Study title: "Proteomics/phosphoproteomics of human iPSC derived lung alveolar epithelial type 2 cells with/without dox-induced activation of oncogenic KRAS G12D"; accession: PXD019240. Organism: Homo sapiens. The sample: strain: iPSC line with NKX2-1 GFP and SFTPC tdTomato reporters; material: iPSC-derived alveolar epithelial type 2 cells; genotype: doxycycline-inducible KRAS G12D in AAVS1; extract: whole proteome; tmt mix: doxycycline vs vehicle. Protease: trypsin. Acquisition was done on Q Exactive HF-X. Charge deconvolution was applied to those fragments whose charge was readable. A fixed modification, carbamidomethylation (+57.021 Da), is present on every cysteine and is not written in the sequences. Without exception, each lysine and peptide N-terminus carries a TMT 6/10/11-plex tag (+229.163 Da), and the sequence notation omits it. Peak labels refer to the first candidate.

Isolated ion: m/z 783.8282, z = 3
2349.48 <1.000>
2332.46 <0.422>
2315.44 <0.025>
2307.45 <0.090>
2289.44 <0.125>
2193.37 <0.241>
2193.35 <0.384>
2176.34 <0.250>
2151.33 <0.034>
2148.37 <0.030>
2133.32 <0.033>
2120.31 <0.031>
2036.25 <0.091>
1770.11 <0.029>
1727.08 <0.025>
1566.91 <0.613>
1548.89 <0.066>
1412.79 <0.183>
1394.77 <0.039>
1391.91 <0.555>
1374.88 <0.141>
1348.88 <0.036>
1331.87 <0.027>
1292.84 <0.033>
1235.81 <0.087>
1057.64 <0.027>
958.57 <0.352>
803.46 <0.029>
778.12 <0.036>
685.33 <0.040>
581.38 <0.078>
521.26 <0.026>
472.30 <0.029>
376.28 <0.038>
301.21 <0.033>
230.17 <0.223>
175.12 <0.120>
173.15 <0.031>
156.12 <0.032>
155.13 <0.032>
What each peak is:
* 175.12 = y1+ +R
* 581.38 = y5+
* 1292.84 = y9+
* 1391.91 = y10+ +V
* 301.21 = b1+ +A
* 958.57 = b6+
* 1057.64 = b7+ +V
* 1374.88 = y10-NH3+
* 2349.48 = prec+
* 230.17 = cleaved tag
Proposed peptide: AAGKGDVPTKRPPVLR
Confidence: fairly confident
Formula: C97[13C]12H188N27[15N]3O26
Calculated monoisotopic mass: 2348.4625 Da
Matched intensity: 45%
Bonds covered: 5 of 15
Protein match: Large ribosomal subunit protein eL8 (RPL7A, P62424)
Neutral mass: 2348.463 Da
Order not shown by the fragments: A2-D6, P8-R11, P12-L15